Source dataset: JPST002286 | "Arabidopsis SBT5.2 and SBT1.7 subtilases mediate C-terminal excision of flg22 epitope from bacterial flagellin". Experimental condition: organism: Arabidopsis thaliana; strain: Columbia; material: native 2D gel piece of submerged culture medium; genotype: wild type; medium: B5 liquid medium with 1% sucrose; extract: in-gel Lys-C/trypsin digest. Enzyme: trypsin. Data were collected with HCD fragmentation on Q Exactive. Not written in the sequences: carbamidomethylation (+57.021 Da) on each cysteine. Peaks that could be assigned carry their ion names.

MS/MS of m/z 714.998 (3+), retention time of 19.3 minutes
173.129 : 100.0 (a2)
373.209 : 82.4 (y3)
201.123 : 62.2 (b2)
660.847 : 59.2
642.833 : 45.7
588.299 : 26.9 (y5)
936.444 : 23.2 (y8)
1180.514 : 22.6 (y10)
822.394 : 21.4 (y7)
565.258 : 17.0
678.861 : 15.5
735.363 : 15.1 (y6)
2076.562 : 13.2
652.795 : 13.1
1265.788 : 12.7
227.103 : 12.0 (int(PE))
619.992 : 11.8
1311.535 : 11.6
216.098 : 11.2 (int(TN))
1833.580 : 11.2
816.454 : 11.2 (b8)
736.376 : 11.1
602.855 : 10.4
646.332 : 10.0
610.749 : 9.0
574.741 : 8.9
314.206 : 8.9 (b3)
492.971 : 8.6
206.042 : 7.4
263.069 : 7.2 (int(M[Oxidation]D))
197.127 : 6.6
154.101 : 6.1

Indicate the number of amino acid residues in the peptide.
Residues: 19.

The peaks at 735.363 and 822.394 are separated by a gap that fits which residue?
They sit 87.031 apart, and that matches serine (S) (residue mass 87.032).

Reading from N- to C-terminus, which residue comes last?
It is lysine (K).

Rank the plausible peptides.
* TVLTSTNVM[Oxidation]DENSFSQPEK: confident

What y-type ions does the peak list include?
y3, y5, y6, y7, y8 and y10.

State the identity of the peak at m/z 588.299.
The ion y5 gives the peak at m/z 588.299; it corresponds to the last 5 residues (SQPEK), charge 1+.

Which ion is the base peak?
The peak at m/z 173.129 comes from a2, that is, the first 2 residues (TV), charge 1+, minus CO.

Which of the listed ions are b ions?
b2, b3 and b8.